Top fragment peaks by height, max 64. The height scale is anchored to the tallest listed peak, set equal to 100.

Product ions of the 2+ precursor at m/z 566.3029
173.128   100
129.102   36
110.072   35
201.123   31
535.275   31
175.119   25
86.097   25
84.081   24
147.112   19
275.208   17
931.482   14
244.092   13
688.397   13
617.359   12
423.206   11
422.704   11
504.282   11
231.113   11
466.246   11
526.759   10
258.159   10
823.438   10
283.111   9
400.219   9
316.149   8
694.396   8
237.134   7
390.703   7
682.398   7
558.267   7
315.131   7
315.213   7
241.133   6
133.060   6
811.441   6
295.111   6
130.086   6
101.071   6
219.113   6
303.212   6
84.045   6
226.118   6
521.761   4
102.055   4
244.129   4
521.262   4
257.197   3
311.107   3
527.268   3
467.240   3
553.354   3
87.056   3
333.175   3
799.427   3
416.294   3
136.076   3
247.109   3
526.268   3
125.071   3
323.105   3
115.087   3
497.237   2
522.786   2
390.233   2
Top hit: SLDQAINDKK
Estimated confidence: confident, 99%
Molecular formula: C47H82N14O18 | Calculated monoisotopic mass: 1130.5932 Da | Precursor error: -1.7 ppm | Share of listed intensity explained: 55% | Bonds covered: 8 of 9 | Protein: Structural maintenance of chromosomes protein 3 (SMC3, Q9UQE7) | Protein's organism: Homo sapiens | Precursor neutral mass: 1130.591 Da | Residues whose order the peaks leave open: I6-N7
Labelled peaks: a2 173.128 | y1-H2O 129.102 | b2 201.123 | L/I immonium 86.097 | K-NH3 immonium 84.081 | y1 147.112 | y2 275.208 | y8 931.482 | int(DQ) 244.092 | y6 688.397 | y5 617.359 | y8^2 466.246 | y7-NH3^2 400.219 | b3 316.149 | int(DQA) 315.131 | y1-NH3 130.086 | Q immonium 101.071 | Q-NH3 immonium 84.045 | int(DK) 244.129 | y2-H2O 257.197 | N immonium 87.056 | y7-NH3 799.427 | b5-H2O 497.237 | y9^2 522.786 | y3 390.233

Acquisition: The sample derives from Homo sapiens. Experimental condition: strain: SNU175. Peptides were produced with trypsin as the protease. Acquired with HCD fragmentation.